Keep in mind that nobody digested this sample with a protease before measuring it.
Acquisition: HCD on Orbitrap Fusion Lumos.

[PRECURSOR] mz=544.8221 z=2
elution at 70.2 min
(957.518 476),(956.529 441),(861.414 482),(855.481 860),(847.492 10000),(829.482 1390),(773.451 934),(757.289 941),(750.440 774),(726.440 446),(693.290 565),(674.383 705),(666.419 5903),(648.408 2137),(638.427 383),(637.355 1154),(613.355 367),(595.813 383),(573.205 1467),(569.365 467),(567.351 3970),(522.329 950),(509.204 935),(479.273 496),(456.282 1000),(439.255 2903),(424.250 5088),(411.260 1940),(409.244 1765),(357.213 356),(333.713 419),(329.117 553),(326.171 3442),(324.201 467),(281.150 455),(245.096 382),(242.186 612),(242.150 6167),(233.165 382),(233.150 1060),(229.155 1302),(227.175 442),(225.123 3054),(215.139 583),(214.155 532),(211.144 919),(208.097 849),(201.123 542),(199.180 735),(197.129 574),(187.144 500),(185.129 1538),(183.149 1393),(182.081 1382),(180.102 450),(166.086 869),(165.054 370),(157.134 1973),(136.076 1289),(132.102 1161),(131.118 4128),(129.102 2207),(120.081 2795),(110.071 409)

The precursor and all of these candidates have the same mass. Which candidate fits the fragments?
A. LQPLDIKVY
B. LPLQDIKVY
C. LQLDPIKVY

LQPLDIKVY (A).

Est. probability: 99%
Fragment ions: 847.492 is y7 | 242.150 is b2 | 666.419 is int PLDIKV | 424.250 is y7 2+ | 567.351 is int PLDIK | 326.171 is int PLD | 225.123 is b2-NH3 | 439.255 is int PLDI | 409.244 is y3 | 829.482 is y7-H2O | 182.081 is y1 | 136.076 is immonium Y | 637.355 is y5 | 456.282 is int DIKV | 522.329 is y4 | 750.440 is y6 | 214.155 is a2 | 479.273 is y8-H2O 2+ | 281.150 is y2 | 357.213 is int DIK